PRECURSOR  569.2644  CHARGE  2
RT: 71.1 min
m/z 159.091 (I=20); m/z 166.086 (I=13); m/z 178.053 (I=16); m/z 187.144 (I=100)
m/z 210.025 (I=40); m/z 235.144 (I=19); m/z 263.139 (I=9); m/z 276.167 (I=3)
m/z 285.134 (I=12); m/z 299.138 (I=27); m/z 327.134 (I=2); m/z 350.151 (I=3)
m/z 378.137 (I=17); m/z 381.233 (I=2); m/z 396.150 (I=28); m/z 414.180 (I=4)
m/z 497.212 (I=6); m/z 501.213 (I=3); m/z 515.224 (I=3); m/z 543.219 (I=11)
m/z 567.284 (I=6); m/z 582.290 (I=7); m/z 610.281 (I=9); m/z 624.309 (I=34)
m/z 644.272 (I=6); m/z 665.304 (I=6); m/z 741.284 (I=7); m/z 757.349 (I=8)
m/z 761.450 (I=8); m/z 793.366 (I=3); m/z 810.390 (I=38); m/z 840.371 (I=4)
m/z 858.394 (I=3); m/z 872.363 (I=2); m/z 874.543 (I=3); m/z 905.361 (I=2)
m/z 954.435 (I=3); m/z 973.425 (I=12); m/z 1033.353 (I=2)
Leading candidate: TIEEHFTNF [85%]
Molecular formula: C52H72N12O17 | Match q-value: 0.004 | Protein match: Apolipoprotein C-I (apoc1, A0A1S3N6L4) | Position in protein: 26-34 | Species: Salmo salar | Cleavage: one end was not made by the enzyme
Identified fragments: {"y1": 166.09, "y5": 665.30, "b5": 610.28, "b6": 757.35, "b7": 858.39, "b8-H2O": 954.44, "a2": 187.14, "a5": 582.29, "EEH-H2O internal": 378.14, "EEH internal": 396.15, "EHFT internal": 515.22, "EEHF internal": 543.22}

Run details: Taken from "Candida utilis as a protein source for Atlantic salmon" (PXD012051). Material from Salmo salar was analysed. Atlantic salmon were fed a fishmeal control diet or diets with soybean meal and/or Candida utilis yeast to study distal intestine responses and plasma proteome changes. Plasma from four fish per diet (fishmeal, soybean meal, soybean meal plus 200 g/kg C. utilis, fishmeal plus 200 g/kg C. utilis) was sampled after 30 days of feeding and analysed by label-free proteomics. Experimental condition: material: blood plasma. The protease here was trypsin. Measurements were performed with Q Exactive as the instrument.